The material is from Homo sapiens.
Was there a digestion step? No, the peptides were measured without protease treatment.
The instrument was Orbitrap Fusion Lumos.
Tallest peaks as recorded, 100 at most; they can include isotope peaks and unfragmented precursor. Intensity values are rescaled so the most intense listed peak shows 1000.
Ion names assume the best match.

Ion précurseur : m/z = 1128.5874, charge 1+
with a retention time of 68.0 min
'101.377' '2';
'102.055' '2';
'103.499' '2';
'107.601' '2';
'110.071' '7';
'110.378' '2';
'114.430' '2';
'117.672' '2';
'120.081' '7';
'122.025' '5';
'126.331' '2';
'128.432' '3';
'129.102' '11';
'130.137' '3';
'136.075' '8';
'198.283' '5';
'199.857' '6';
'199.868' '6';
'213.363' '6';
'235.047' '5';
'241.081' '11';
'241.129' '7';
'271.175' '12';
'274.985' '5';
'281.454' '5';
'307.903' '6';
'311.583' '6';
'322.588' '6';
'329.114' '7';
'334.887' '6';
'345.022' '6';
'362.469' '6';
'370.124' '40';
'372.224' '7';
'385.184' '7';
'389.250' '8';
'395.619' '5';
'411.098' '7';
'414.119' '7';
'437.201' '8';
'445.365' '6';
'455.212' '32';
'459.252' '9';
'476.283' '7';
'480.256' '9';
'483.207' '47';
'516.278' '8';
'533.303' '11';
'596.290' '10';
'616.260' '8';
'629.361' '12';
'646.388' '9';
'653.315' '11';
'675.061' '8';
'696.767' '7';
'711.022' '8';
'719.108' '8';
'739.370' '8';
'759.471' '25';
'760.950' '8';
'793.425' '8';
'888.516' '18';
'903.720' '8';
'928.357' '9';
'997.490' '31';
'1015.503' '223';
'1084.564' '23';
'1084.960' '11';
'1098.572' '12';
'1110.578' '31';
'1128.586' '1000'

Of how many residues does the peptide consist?
Residues: 10.

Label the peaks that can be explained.
imm. E = 102.055, b2 = 241.081, b3 = 370.124, y3 = 389.250, a4 = 455.212, y4 = 476.283, b4 = 483.207, y5-17 = 516.278, y5 = 533.303, b5 = 596.290, y6-17 = 629.361, y6 = 646.388, b6 = 653.315, y7 = 759.471, y8 = 888.516, b9 = 997.490, precursor-18 = 1110.578, precursor = 1128.586

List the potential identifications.
[-17.0265]-QEEILGSTRL (99%)

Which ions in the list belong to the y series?
y3, y4, y5, y6, y7 and y8.

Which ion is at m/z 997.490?
At m/z 997.490 the ion is b9, which denotes the first 9 residues (QEEILGSTR), charge 1+.

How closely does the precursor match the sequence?
m/z calculated: 1128.5895. Resulting error: -1.9 ppm.

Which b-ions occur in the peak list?
b2, b3, b4, b5, b6 and b9.